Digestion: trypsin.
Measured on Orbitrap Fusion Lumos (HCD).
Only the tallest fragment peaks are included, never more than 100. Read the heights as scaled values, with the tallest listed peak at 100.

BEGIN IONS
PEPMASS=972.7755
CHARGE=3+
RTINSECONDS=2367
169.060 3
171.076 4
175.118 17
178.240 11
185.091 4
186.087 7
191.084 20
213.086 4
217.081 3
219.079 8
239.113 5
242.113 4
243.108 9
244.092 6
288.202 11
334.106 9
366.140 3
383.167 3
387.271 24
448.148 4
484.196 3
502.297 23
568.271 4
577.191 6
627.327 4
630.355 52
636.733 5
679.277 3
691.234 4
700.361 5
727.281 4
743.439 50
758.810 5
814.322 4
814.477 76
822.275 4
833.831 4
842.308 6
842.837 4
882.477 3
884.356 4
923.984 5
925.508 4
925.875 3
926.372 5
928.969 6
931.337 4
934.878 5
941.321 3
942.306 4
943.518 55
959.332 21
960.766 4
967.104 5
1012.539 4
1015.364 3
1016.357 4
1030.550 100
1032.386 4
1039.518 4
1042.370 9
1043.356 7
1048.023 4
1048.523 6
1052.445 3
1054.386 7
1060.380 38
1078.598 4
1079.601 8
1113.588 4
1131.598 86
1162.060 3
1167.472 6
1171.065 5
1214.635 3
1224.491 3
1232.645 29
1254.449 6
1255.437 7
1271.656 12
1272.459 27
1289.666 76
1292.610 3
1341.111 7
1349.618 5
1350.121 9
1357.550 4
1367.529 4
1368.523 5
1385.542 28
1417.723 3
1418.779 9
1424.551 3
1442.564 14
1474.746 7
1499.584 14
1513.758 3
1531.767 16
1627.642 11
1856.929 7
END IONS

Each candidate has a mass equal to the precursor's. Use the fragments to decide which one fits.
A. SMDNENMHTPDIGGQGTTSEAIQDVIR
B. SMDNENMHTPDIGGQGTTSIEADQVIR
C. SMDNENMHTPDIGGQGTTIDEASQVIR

Choose A, SMDNENMHTPDIGGQGTTSEAIQDVIR. The b and y ions that match come to 35 for A, 32 for B and 30 for C.

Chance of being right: 0.99
Explained peaks: {"1030.550": "y9", "1131.598": "y10", "814.477": "y7", "1289.666": "y12", "943.518": "y8", "630.355": "y5", "743.439": "y6", "1060.380": "b9", "1232.645": "y11", "1385.542": "b12", "1272.459": "b11", "387.271": "y3", "502.297": "y4", "959.332": "b8", "191.084": "a2", "175.118": "y1", "1531.767": "y15", "1442.564": "b13", "1499.584": "b14", "1271.656": "y12-H2O", "1627.642": "b15", "288.202": "y2", "334.106": "b3", "1350.121": "y25++ isotope", "1042.370": "b9-H2O", "243.108": "int. GGQ", "219.079": "b2", "1341.111": "y25-NH3++", "1856.929": "y18", "186.087": "int. GQ", "1474.746": "y14", "1255.437": "b11-NH3", "1043.356": "b9-NH3", "577.191": "b5", "244.092": "int. NE", "928.969": "y18++", "1254.449": "b11-H2O", "1048.523": "y20++ isotope", "636.733": "b11++", "700.361": "y13-H2O++", "1368.523": "b12-NH3", "934.878": "b18-H2O++", "967.104": "parent-NH3+++", "1349.618": "y25++", "239.113": "int. HT", "568.271": "int. PDIGGQ", "1012.539": "y9-H2O", "691.234": "b6", "842.837": "b16++", "931.337": "a8", "1032.386": "a9", "1039.518": "y20-NH3++", "1357.550": "a12", "213.086": "int. PD", "822.275": "b7", "814.322": "b15++", "925.508": "y8-H2O", "884.356": "b17-H2O++", "1367.529": "b12-H2O", "1048.023": "y20++", "942.306": "b8-NH3", "185.091": "int. PD-CO", "448.148": "b4", "1113.588": "y10-H2O", "833.831": "b16-H2O++", "1513.758": "y15-H2O", "1424.551": "b13-H2O", "1214.635": "y11-H2O", "1417.723": "y13", "941.321": "b8-H2O", "217.081": "int. SE", "484.196": "int. NMHT", "1162.060": "y22-NH3++"}